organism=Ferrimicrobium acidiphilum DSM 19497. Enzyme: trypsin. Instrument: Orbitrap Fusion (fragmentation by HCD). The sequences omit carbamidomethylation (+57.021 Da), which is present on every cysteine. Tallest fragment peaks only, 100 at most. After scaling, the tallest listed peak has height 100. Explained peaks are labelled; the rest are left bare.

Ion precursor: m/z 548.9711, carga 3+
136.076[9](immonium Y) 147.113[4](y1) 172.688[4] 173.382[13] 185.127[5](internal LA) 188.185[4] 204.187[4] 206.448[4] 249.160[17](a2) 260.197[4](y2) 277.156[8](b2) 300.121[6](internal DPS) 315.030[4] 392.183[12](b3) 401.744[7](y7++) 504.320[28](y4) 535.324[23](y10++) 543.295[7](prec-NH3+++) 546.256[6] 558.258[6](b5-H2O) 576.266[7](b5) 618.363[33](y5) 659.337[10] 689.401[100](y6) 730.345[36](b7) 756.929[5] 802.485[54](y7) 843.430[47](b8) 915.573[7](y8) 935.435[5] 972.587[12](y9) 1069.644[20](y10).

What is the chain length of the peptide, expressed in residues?
15 amino acid residues.

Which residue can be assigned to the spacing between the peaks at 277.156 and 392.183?
Subtraction gives 115.027, which matches the residue mass of aspartate (D) (115.027).

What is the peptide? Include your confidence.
{"LYDPSPGLLANPFLK": 0.99}

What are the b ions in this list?
b2, b3, b5, b7 and b8.

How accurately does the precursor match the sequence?
The computed m/z is 548.9714; the error is therefore -0.5 ppm.

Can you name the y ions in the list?
y1, y2, y4, y5, y6, y7, y8, y9 and y10.